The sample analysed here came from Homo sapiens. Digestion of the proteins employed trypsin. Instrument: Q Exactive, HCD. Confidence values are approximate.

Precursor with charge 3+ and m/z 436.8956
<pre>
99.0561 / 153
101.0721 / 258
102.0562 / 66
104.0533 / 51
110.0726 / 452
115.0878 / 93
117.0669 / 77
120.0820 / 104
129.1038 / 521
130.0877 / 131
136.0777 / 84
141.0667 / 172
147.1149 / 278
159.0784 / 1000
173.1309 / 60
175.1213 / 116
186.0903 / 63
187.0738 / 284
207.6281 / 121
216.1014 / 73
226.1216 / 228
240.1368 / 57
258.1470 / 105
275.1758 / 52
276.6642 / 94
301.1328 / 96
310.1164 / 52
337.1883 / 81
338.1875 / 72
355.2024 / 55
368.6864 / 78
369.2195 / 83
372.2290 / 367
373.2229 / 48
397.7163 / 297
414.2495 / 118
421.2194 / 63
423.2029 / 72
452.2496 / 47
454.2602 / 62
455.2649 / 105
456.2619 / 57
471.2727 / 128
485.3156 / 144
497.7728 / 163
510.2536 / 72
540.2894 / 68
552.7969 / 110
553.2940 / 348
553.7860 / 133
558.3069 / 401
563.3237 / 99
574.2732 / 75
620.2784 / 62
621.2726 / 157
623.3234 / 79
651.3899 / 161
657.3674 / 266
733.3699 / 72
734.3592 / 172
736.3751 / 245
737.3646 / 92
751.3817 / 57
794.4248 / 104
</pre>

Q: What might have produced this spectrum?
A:
  DAQSLHGDIPQK	0.99

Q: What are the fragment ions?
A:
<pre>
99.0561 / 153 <none>
101.0721 / 258 <Q immonium>
102.0562 / 66 <none>
104.0533 / 51 <none>
110.0726 / 452 <H immonium>
115.0878 / 93 <none>
117.0669 / 77 <none>
120.0820 / 104 <none>
129.1038 / 521 <y1-H2O>
130.0877 / 131 <y1-NH3>
136.0777 / 84 <none>
141.0667 / 172 <none>
147.1149 / 278 <y1>
159.0784 / 1000 <a2>
173.1309 / 60 <none>
175.1213 / 116 <none>
186.0903 / 63 <none>
187.0738 / 284 <b2>
207.6281 / 121 <none>
216.1014 / 73 <int QS>
226.1216 / 228 <int PQ>
240.1368 / 57 <none>
258.1470 / 105 <y2-NH3>
275.1758 / 52 <y2>
276.6642 / 94 <none>
301.1328 / 96 <none>
310.1164 / 52 <int HGD>
337.1883 / 81 <none>
338.1875 / 72 <int SLH>
355.2024 / 55 <y3-NH3>
368.6864 / 78 <none>
369.2195 / 83 <none>
372.2290 / 367 <y3>
373.2229 / 48 <none>
397.7163 / 297 <y7 2+>
414.2495 / 118 <none>
421.2194 / 63 <none>
423.2029 / 72 <int LHGD>
452.2496 / 47 <none>
454.2602 / 62 <y8 2+>
455.2649 / 105 <none>
456.2619 / 57 <none>
471.2727 / 128 <none>
485.3156 / 144 <y4>
497.7728 / 163 <y9 2+>
510.2536 / 72 <none>
540.2894 / 68 <none>
552.7969 / 110 <y10-H2O 2+>
553.2940 / 348 <y10-NH3 2+>
553.7860 / 133 <none>
558.3069 / 401 <none>
563.3237 / 99 <none>
574.2732 / 75 <none>
620.2784 / 62 <none>
621.2726 / 157 <none>
623.3234 / 79 <none>
651.3899 / 161 <none>
657.3674 / 266 <y6>
733.3699 / 72 <none>
734.3592 / 172 <none>
736.3751 / 245 <none>
737.3646 / 92 <none>
751.3817 / 57 <none>
794.4248 / 104 <y7>
</pre>

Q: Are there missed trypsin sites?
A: No missed cleavages.